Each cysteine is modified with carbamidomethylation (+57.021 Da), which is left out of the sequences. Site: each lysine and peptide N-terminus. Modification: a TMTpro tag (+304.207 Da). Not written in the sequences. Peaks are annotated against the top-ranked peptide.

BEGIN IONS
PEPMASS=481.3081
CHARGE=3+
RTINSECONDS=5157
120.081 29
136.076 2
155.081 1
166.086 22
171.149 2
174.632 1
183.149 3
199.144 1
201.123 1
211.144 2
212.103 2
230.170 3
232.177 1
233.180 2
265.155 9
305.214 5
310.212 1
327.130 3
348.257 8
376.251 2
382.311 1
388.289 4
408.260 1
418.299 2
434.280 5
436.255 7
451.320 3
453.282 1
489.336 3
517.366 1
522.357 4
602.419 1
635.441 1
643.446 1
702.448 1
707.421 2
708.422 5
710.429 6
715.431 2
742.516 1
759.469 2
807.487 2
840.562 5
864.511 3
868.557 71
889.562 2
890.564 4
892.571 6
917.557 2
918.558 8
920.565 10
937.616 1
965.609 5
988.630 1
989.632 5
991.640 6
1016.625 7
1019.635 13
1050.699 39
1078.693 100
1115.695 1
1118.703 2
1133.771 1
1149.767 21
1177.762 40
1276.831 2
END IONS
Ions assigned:
166.09 y1
265.16 y2
436.26 b1
868.56 b2
965.61 b3
1078.69 b4
1177.76 b5
1276.83 b6
989.63 y6-NH3
408.26 a1
840.56 a2
937.62 a3
1050.70 a4
1149.77 a5
171.15 int. VV-CO
183.15 int. PL-CO
199.14 int. VV
211.14 int. PL
310.21 int. PLV
643.45 int. KPL
742.52 int. KPLV
120.08 imm. F
305.21 intact tag
Plausible peptides:
#1 MKPLVVF, probability 98%
PTMs: only the fixed ones
Calculated monoisotopic mass: 1440.9024 Da
Share of listed intensity explained: 73%
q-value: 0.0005
From protein: UMP-CMP kinase (Cmpk1, Q4KM73)
Position in protein: 1-7
Organism: Rattus norvegicus
Precursor neutral mass: 1440.902 Da
Peptide ends: one end was not made by the enzyme

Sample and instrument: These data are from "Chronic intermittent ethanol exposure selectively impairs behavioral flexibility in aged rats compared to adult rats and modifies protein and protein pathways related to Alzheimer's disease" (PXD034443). The sample was obtained from Rattus norvegicus. Sample conditions: material: hippocampus; time: aged (70 weeks old at start); tmt mix: ethanol gavage and water gavage rats; fraction: 1. Enzyme: trypsin. Instrument used: Q Exactive HF.